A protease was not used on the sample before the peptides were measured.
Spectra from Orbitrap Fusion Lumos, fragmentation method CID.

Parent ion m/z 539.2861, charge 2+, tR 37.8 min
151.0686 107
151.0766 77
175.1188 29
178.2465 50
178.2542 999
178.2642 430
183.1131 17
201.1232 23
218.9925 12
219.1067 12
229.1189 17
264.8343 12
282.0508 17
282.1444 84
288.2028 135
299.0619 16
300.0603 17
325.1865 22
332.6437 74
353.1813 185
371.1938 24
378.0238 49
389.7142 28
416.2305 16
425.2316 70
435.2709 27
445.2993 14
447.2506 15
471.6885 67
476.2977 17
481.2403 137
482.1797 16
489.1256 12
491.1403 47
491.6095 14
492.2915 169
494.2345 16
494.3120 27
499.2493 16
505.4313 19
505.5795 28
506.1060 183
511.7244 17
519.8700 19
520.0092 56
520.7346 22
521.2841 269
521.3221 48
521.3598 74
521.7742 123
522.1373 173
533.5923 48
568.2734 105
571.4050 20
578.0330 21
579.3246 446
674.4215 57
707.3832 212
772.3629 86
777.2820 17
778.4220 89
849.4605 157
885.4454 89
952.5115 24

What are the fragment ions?
y1 +R 175.1188
y2 +I 288.2028
y3 +F 435.2709
y4 +G 492.2915
y5 +S 579.3246
y6 +Q 707.3832
y7 +A 778.4220
y7++ 389.7142
y8 +A 849.4605
y8++ 425.2316
b2 +EV 229.1189
b4 +AA 371.1938
b5 +Q 499.2493
y8-H2O++ 416.2305
b3-H2O 282.1444
b4-H2O 353.1813
b5-H2O 481.2403
b6-H2O 568.2734
b8-H2O 772.3629
b9-H2O 885.4454
a2 201.1232

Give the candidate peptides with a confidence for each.
EVAAQSGFIR
How sure: 0.99